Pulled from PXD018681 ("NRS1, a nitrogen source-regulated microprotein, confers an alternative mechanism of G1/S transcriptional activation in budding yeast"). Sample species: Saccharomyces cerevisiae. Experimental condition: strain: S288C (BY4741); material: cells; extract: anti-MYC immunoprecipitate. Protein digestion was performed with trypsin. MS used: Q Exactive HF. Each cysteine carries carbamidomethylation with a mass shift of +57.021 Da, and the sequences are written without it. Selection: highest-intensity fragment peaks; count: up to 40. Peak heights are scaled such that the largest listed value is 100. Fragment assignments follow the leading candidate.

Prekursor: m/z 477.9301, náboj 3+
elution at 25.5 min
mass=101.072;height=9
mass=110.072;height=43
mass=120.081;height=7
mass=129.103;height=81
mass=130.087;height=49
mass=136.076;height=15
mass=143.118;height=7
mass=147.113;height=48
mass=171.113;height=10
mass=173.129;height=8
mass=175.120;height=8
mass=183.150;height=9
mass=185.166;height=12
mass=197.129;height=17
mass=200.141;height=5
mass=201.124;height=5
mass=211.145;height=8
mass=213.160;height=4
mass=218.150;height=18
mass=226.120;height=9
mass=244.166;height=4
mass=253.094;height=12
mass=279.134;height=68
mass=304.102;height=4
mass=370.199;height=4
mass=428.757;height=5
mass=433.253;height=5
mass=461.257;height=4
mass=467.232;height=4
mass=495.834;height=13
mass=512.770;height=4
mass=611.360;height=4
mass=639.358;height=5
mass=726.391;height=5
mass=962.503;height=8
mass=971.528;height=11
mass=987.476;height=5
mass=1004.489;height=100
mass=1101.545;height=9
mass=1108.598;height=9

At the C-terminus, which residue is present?
K, that is, lysine.

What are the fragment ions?
y1 = 147.113; y2 = 218.150; y9^2 = 428.757; y10 = 971.528; y11 = 1108.598; y11^3 = 370.199; b4 = 461.257; b9^2 = 467.232; b10 = 1004.489; b11 = 1101.545; y1-H2O = 129.103; y1-NH3 = 130.087; y2-H2O = 200.141; y2-NH3 = 201.124; b10-NH3 = 987.476; a2 = 197.129; internal-PL-CO = 183.150; internal-IV-CO = 185.166; internal-PL = 211.145; internal-IV = 213.160; internal-GAP = 226.120; internal-HD = 253.094; Imm-Q = 101.072; Imm-H = 110.072

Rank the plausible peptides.
* (pyro)-QIVHDSGRGAPLAK, 99%